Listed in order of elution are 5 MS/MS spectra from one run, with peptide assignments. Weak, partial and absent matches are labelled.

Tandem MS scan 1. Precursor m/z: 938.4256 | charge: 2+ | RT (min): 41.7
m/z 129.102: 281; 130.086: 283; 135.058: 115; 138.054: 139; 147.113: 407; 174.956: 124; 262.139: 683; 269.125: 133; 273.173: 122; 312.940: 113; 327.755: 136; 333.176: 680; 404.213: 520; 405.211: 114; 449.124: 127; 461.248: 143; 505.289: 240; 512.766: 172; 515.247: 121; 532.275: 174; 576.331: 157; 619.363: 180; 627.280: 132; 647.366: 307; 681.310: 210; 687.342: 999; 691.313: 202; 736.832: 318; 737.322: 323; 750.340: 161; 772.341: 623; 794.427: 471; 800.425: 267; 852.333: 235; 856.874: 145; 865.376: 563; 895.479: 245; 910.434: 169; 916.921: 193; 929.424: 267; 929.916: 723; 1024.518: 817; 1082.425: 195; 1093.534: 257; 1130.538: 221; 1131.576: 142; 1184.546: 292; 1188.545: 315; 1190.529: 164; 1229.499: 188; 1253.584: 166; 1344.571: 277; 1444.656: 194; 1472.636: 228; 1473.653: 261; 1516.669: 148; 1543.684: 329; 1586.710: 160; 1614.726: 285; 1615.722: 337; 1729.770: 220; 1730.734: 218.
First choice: RYK(+57.02)AAFTEC(+57.02)C(+57.02)QAADK
Conf.: 65%
Other candidates: (+57.02)-RYKAAFTEC(+57.02)C(+57.02)QAADK (confidence 10%)
Same sequence; the site is what is uncertain.
Explained peaks, assuming the first:
- 1024.518: b8
- 929.916: prec-NH3 2+
- 262.139: y2
- 333.176: y3
- 772.341: b12 2+
- 865.376: b14 2+
- 404.213: y4
- 794.427: b6
- 147.113: y1
- 1615.722: b13 M+1
- 1543.684: b12
- 736.832: b11 2+
- 647.366: b5
- 1184.546: b9
- 1614.726: b13
- 130.086: y1-NH3
- 129.102: y1-H2O
- 1344.571: b10
- 929.424: prec-H2O 2+
- 895.479: b7
- 505.289: b3
- 852.333: y7
- 1472.636: b11
- 1729.770: b14
- 1082.425: y9
- 1444.656: a11
- 1229.499: y10
- 532.275: y5
- 512.766: b8 2+
- 576.331: b4
- 856.874: b14-NH3 2+
- 449.124: C(+57.02)C(+57.02)Q internal
- 515.247: y5-NH3

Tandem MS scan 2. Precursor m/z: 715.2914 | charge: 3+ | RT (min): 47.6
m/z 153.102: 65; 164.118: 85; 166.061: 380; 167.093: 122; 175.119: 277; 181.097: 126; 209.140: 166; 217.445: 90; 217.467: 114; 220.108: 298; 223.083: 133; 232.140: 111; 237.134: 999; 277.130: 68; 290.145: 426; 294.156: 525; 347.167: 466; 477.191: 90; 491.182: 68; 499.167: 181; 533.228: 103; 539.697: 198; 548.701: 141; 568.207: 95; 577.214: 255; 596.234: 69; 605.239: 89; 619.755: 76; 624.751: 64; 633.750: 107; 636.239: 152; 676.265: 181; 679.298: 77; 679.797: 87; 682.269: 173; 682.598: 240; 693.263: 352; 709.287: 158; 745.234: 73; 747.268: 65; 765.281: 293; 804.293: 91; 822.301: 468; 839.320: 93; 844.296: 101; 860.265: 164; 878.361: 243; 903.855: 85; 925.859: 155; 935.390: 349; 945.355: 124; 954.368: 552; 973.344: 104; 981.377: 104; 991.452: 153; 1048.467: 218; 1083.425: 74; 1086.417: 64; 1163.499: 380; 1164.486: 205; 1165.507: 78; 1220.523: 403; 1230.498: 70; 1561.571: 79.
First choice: VHTEC(+57.02)C(+57.02)HGDLLEC(+57.02)ADD(+57.02)R
Conf.: 40%
Other candidates: VHTEC(+57.02)C(+57.02)HGDLLEC(+57.02)AD(+57.02)DR (confidence 30%)
Same sequence; the site is what is uncertain.
Explained peaks, assuming the first:
- 237.134: b2
- 954.368: y15 2+
- 822.301: y6
- 347.167: y2
- 1220.523: y10
- 1163.499: y9
- 693.263: y5
- 935.390: y7
- 175.119: y1
- 682.598: y16 3+ M+1
- 1048.467: y8
- 539.697: b9-H2O 2+
- 682.269: y16 3+
- 209.140: a2
- 709.287: prec-H2O 3+
- 548.701: b9 2+
- 945.355: y15-H2O 2+
- 981.377: b8
- 533.228: y4
- 839.320: y13 2+
- 804.293: y6-H2O
- 605.239: b10 2+
- 679.797: y11 2+ M+1
- 903.855: y14 2+
- 679.298: y11 2+
- 596.234: b10-H2O 2+
- 491.182: b8 2+

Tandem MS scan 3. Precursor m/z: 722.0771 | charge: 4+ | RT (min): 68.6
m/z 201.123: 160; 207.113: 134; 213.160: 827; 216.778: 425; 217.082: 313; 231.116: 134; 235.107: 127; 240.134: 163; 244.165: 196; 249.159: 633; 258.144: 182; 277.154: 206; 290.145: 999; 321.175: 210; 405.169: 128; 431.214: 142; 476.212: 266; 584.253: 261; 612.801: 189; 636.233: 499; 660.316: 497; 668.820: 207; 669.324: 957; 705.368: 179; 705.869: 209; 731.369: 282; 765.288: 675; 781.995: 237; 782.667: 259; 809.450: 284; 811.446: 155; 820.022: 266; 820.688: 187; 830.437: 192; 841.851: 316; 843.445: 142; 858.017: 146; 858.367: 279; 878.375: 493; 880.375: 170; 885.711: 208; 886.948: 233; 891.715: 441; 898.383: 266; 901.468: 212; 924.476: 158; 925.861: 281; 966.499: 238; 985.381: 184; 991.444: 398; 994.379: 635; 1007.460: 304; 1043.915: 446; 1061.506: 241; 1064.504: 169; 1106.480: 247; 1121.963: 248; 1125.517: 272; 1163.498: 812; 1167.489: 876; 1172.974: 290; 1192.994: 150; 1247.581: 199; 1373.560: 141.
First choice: LVTDLTK(+27.99)VHTEC(+57.02)C(+57.02)HGDLLEC(+57.02)ADDR
Conf.: 60%
Other candidates: LVTDLT(+27.99)KVHTEC(+57.02)C(+57.02)HGDLLEC(+57.02)ADDR (confidence 15%); LVT(+27.99)DLTKVHTEC(+57.02)C(+57.02)HGDLLEC(+57.02)ADDR (confidence 10%)
Same sequence; the site is what is uncertain.
Organism: Homo sapiens
Explained peaks, assuming the first:
- 290.145: y2
- 213.160: b2
- 1163.498: y10
- 765.288: y6
- 994.379: y16 2+
- 636.233: y5
- 878.375: y7
- 1043.915: y17 2+
- 891.715: y22 3+
- 991.444: y8
- 217.082: TD internal
- 925.861: y15 2+
- 1125.517: b19 2+
- 476.212: y4
- 1121.963: y18 2+
- 1106.480: y9
- 781.995: y19 3+
- 985.381: y16-H2O 2+
- 258.144: TK(+27.99) internal
- 240.134: TK(+27.99)-H2O internal
- 201.123: VT internal
- 858.017: y21 3+
- 431.214: TDLT internal
- 405.169: y3

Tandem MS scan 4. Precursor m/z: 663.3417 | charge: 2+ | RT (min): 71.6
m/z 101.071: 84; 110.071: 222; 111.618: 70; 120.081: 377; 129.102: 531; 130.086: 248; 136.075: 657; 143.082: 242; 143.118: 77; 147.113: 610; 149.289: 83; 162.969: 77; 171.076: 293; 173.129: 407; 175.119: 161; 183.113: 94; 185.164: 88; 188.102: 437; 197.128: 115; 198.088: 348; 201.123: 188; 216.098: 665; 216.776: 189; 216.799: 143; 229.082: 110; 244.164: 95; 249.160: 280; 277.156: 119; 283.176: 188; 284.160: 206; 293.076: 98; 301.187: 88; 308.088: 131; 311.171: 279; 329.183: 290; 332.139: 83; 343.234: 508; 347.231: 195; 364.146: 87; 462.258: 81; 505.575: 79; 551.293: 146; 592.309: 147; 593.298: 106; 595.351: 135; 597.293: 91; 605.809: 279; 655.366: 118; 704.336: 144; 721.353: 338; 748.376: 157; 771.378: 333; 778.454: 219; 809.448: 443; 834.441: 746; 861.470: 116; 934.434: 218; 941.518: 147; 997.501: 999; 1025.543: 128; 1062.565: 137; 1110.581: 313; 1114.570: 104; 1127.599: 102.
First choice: NTLYLQMN(+0.98)SLK
Conf.: 98%
Modified residues: deamidation on N8
Precursor error: -0.6 ppm
Organism: Homo sapiens
Explained peaks:
- 997.501: y8
- 834.441: y7
- 216.098: b2
- 136.075: imm. Y
- 147.113: y1
- 129.102: y1-H2O
- 188.102: a2
- 173.129: SL-CO internal
- 198.088: b2-H2O
- 721.353: y6
- 1110.581: y9
- 329.183: b3
- 249.160: LY-CO internal
- 311.171: b3-H2O
- 130.086: y1-NH3
- 347.231: y3
- 201.123: SL internal
- 704.336: y6-NH3
- 277.156: LY internal
- 593.298: y5
- 183.113: SL-H2O internal
- 301.187: a3
- 101.071: imm. Q
- 462.258: y4

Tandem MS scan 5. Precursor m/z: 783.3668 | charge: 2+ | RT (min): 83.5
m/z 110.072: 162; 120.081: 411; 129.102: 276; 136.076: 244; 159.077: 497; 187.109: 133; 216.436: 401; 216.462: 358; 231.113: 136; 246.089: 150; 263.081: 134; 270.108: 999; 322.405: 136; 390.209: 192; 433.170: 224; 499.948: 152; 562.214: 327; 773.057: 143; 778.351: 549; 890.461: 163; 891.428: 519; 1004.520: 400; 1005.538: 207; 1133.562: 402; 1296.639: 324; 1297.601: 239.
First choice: (+26.02)-DQYELLC(+57.02)LDNTR
Conf.: 85%
Modified residues: an acetaldehyde adduct on the N-terminus and carbamidomethylation on C7
Precursor error: -0.1 ppm
Organism: Homo sapiens
Explained peaks:
- 270.108: b2
- 778.351: y6
- 891.428: y7
- 1133.562: y9
- 1004.520: y8
- 562.214: b4
- 136.076: imm. Y
- 433.170: b3
- 390.209: y3

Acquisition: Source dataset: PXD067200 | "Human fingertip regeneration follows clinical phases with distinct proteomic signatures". The specimen is from Homo sapiens. Sample details: material: wound fluid; clinical group: fingertip amputation wound; treatment: silicone finger cap. The sample was digested using trypsin. Data acquired on Q Exactive HF.